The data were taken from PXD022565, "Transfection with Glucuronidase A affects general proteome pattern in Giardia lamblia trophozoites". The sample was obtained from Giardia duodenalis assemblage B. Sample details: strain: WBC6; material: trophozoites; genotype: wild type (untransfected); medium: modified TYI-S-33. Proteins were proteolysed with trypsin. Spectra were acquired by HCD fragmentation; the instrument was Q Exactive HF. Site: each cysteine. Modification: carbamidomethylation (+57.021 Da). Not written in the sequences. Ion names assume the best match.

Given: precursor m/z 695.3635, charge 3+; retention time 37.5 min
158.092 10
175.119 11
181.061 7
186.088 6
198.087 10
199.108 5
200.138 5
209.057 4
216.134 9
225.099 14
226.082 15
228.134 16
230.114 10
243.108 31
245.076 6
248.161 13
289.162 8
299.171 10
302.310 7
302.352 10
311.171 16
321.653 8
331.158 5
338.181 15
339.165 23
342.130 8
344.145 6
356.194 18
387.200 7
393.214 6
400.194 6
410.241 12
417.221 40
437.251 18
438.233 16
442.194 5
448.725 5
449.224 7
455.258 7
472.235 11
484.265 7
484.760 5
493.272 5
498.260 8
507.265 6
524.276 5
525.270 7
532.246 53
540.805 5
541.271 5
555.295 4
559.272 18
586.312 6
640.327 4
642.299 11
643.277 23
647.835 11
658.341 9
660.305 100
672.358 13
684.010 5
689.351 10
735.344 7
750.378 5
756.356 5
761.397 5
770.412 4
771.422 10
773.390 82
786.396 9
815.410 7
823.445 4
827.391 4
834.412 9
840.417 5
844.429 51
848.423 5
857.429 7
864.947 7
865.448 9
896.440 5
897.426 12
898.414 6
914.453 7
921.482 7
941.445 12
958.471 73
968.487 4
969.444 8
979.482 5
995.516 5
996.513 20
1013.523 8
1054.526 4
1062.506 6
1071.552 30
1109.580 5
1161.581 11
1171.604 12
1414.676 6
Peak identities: 158.092 = y1-NH3, 175.119 = y1, 186.088 = int(NA), 200.138 = int(NI-CO), 216.134 = int(SK), 225.099 = b2-H2O, 226.082 = b2-NH3, 228.134 = int(NI), 243.108 = b2, 245.076 = int(DE), 289.162 = y2, 299.171 = int(LNA), 321.653 = y5-H2O++, 331.158 = int(SKD), 338.181 = b3-H2O, 339.165 = b3-NH3, 344.145 = int(DEV), 356.194 = b3, 387.200 = y6++, 393.214 = b7++, 400.194 = y3-NH3, 417.221 = y3, 437.251 = b4-H2O, 438.233 = b4-NH3, 448.725 = b8-H2O++, 449.224 = b8-NH3++, 455.258 = b4, 498.260 = b9-H2O++, 507.265 = b9++, 524.276 = b5-H2O, 525.270 = b5-NH3, 532.246 = y4, 555.295 = b10-NH3++, 642.299 = y5-H2O, 643.277 = y5-NH3, 647.835 = b12-NH3++, 660.305 = y5, 689.351 = precursor-H2O+++, 756.356 = y6-NH3, 773.390 = y6, 815.410 = y14++, 827.391 = y7-NH3, 844.429 = y7, 864.947 = y15++, 865.448 = y15++ isotope, 896.440 = b8-H2O, 897.426 = b8-NH3, 914.453 = b8, 921.482 = y16++, 941.445 = y8-NH3, 958.471 = y8, 995.516 = b9-H2O, 996.513 = b9-NH3, 1013.523 = b9, 1054.526 = y9-NH3, 1071.552 = y9, 1109.580 = b10-NH3, 1414.676 = y12
Peptide: QNIVSKDEVLNALQDQNR - confident, 99%
Error: +1.4 ppm
Share of listed intensity explained: 74%
Bond coverage: 15 of 17
Source protein: Protein 21.1 (QR46_0232, A0A132P0C5)
Protein positions: 381-398
Order taken from the database: Q1-N2, S5-K6